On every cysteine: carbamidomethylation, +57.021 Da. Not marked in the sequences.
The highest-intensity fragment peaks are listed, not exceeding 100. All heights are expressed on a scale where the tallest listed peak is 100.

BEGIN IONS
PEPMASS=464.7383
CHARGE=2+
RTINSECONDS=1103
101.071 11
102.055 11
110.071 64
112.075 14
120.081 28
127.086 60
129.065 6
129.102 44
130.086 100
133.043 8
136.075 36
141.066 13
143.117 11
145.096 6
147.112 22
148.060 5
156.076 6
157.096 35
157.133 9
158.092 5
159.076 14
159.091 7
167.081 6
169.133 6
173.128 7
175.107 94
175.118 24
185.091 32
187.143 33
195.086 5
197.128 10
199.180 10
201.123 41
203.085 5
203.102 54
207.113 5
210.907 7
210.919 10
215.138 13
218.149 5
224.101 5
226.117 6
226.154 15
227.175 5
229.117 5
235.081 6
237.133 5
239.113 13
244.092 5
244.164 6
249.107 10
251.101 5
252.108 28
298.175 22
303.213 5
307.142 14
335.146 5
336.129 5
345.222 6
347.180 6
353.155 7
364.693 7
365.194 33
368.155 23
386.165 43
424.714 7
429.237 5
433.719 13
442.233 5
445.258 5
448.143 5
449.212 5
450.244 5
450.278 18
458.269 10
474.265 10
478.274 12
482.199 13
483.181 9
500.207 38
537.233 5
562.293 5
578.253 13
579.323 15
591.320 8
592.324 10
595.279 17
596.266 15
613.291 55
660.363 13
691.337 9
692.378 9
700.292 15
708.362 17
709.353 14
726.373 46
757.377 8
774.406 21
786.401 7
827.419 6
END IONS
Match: TTILNHTE
Reliability: 99%
Chemical formula: C39H65N11O15
Theoretical neutral mass: 927.4662 Da
Error: -4.4 ppm
Bond coverage: 7 of 7
Source protein: Glutamine synthetase (LOC116301296, A0A6P8II22)
Position in protein: 362-369
Neutral mass: 927.462 Da
Labelled peaks: 102.055: imm E; 110.071: imm H; 148.060: y1; 175.107: a2; 185.091: b2-H2O; 203.102: b2; 249.107: y2; 298.175: b3-H2O; 335.146: internal NHT-H2O; 353.155: internal NHT; 365.194: internal LNH; 368.155: y3-H2O; 386.165: y3; 478.274: internal ILNH; 482.199: y4-H2O; 483.181: y4-NH3; 500.207: y4; 595.279: y5-H2O; 596.266: y5-NH3; 613.291: y5; 708.362: y6-H2O; 709.353: y6-NH3; 726.373: y6; 827.419: y7

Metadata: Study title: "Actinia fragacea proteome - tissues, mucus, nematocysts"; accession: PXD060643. Sample organism: Actinia fragacea. Recorded for this sample: extract: SDT buffer protein extract, trypsin digest. The peptides come from proteins digested with trypsin. MS2 spectra: HCD, acquired on Q Exactive HF.